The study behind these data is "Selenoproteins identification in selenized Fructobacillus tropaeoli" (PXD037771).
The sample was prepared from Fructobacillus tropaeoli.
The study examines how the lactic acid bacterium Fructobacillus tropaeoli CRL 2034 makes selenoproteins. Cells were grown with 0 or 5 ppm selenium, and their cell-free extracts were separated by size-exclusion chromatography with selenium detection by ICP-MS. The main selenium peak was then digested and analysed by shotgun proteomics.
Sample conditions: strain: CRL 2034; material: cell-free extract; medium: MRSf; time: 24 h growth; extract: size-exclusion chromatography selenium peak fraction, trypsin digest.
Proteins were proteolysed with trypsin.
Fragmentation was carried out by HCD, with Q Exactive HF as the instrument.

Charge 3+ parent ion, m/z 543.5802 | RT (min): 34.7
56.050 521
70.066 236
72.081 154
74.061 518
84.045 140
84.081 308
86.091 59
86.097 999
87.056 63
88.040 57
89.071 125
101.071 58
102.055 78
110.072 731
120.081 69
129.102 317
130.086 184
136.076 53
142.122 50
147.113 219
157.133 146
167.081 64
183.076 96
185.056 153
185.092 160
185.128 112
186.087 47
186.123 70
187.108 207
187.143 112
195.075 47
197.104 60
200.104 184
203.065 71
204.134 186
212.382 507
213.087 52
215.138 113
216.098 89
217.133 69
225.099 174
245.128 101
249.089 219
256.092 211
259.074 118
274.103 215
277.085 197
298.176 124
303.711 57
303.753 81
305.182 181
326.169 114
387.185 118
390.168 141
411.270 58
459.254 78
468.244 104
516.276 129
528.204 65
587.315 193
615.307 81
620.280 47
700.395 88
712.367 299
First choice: M[+15.9949]EITSDSHPFYTGK [near certain, 99%]
Chemical formula: C71H105N17O25S
Calculated mass: 1627.7188 Da
Precursor error: -0.0 ppm
Bonds covered: 8 of 13
From protein: Large ribosomal subunit protein bL31B (rpmE2, A0A3F3HBW7)
Residues whose order the peaks leave open: M1-E2, T4-H8
Peak labels: immonium P (70.066); y1 2+ (74.061); immonium E-H2O (84.045); immonium K-NH3 (84.081); immonium L/I (86.097); immonium D (88.040); immonium E (102.055); immonium H (110.072); immonium F (120.081); y1-H2O (129.102); y1-NH3 (130.086); immonium Y (136.076); y1 (147.113); int(SD-H2O) (185.056); y2-H2O (186.123); y2-NH3 (187.108); int(IT-CO) (187.143); int(SH-CO) (197.104); int(SD) (203.065); y2 (204.134); b2-CH4SO (213.087); int(IT) (215.138); int(PF-CO) (217.133); int(SH) (225.099); int(PF) (245.128); a2 (249.089); b2-H2O (259.074); b2 (277.085); y3 (305.182); b3-CH4SO (326.169); b3 (390.168); y4 (468.244); y5 (615.307); y11 2+ (620.280); y6 (712.367)